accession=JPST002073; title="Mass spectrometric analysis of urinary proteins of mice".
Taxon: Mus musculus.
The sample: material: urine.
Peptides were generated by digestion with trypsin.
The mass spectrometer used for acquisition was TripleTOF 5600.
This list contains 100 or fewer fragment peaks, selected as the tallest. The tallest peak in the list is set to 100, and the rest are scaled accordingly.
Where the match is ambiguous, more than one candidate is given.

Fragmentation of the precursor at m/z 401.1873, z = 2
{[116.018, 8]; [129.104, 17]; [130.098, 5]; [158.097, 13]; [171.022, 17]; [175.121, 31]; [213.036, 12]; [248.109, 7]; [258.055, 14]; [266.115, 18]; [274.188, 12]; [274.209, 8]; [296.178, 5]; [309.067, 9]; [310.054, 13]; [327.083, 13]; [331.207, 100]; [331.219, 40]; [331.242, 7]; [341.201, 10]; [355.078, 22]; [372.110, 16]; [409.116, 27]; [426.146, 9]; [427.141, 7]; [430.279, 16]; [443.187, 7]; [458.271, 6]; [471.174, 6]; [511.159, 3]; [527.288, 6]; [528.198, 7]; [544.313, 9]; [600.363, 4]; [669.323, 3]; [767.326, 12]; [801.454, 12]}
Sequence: [-17.0265]-QTEEGVR
Confidence in the match: 0.80
Also possible: none in contention
Neutral mass: 800.360 Da
Marked peaks:
ion	m/z
y1	175.121
y2	274.188
y3	331.207
b4	471.174
b5	528.198
b5-NH3	511.159